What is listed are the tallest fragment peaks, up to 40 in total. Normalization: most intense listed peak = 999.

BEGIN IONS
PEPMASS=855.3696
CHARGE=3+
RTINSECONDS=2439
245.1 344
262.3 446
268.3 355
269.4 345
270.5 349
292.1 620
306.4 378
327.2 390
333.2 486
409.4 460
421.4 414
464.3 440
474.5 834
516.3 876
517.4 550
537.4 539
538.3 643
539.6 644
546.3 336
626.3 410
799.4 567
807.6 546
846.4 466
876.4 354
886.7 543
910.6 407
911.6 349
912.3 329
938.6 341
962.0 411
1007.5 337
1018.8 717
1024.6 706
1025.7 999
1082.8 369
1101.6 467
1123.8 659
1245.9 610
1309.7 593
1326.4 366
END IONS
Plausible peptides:
1. ERDDGEDSLTHADVNPFQTM[+15.9949]DR, 95%
PTMs: oxidation on M20 | Precursor mass error: -0.4 ppm | Backbone bonds with an ion: 9 of 21 | From protein: Myeloid leukemia factor 1 (Mlf1, Q9QWV4) | Protein positions: 56-77 | Protein's organism: Mus musculus | Precursor neutral mass: 2563.087 Da | Order taken from the database: E1-D3, G5-D7, S8-H11, A12-D13, F17-Q18, T19-R22
Peaks accounted for:
- y4, 538.3
- y7, 910.6
- y8, 1024.6
- y9, 1123.8
- y11, 1309.7
- y19 2+, 1082.8
- b4, 516.3
- b7 2+, 409.4
- b16 2+, 876.4

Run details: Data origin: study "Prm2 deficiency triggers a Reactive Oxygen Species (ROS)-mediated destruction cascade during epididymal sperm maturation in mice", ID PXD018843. The origin of the sample is Mus musculus. Digest: trypsin. Spectra were acquired by CID fragmentation; the instrument was LTQ Orbitrap Elite. The fragment scans are low resolution (about ±0.5 m/z).